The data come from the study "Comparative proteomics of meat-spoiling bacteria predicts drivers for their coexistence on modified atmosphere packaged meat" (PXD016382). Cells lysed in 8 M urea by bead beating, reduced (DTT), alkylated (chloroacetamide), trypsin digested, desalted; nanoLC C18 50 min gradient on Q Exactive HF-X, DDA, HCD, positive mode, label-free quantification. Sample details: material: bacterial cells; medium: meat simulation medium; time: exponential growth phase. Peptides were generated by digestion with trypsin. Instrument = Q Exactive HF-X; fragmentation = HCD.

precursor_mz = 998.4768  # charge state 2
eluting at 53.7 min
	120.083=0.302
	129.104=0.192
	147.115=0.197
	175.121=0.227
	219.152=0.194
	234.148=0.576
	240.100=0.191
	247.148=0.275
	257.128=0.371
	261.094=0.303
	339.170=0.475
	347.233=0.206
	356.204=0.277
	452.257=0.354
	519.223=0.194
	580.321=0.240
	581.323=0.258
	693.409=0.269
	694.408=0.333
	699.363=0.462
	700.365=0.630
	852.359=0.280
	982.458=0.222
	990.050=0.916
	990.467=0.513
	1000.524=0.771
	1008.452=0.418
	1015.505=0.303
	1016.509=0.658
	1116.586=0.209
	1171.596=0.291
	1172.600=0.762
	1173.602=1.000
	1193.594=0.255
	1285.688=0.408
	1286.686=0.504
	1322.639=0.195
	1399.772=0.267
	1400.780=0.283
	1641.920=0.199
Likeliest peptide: EMLSDVEHSMTQNFISK
Assignment confidence: highly likely, 90%
Could also be: nothing close
Mods: none; Precursor mass error: +15.7 ppm; Bonds covered: 4 of 16; Measured neutral mass: 1994.939 Da; Stretches of unproven order: E1-M2, L3-F14
Annotation: [(234.148, "y2"), (261.094, "b2"), (120.083, "immonium F"), (347.233, "y3"), (147.115, "y1")]